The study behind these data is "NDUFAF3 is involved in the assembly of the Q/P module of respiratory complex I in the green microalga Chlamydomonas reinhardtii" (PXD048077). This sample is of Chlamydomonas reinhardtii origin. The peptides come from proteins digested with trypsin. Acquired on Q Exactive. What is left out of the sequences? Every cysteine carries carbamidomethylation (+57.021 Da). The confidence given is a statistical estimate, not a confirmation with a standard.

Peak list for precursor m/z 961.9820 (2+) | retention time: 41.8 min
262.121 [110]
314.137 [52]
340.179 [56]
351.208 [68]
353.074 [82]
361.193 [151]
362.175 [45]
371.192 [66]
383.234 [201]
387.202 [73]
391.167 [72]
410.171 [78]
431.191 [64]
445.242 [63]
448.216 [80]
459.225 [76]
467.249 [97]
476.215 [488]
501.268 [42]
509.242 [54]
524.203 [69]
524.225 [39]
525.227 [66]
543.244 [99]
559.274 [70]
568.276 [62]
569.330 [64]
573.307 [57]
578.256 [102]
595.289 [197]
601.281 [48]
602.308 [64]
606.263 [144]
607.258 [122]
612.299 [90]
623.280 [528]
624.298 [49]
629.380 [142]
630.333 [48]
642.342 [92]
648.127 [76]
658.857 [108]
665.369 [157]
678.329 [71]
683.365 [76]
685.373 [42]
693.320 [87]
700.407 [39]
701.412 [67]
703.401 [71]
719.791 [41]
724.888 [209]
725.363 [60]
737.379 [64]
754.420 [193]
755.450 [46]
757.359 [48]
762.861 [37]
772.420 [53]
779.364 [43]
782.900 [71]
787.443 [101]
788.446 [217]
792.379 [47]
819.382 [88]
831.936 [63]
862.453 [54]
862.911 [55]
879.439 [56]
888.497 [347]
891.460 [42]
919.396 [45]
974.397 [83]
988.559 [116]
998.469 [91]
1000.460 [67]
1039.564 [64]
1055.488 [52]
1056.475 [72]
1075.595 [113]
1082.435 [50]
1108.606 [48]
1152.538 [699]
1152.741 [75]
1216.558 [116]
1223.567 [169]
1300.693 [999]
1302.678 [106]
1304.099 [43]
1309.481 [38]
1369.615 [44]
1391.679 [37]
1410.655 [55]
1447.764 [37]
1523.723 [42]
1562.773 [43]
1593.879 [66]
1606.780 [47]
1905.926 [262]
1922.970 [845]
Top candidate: FNVDFPESVTSAQAAAIR
Posterior probability: 90%
Alternatives: none in contention
Theoretical neutral mass: 1921.9534 Da
Precursor mass error: -2.0 ppm
Bonds covered: 8 of 17
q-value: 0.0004
Protein: DnaJ-like protein (CHLRE_17g701500v5, A0A2K3CNY6)
Neutral mass: 1921.949 Da
Matched peaks: b2 262.121 | internal-PES 314.137 | b3 361.193 | internal-VDF 362.175 | internal-VDFP 459.225 | b4 476.215 | a5 595.289 | b5-NH3 606.263 | b5 623.280 | y6 629.380 | y13-NH3++ 642.342 | y7 700.407 | y8 787.443 | y17-H2O++ 879.439 | y9 888.497 | b8-NH3 919.396 | b11 1223.567 | y13 1300.693 | y14 1447.764 | y15 1562.773 | precursor 1922.970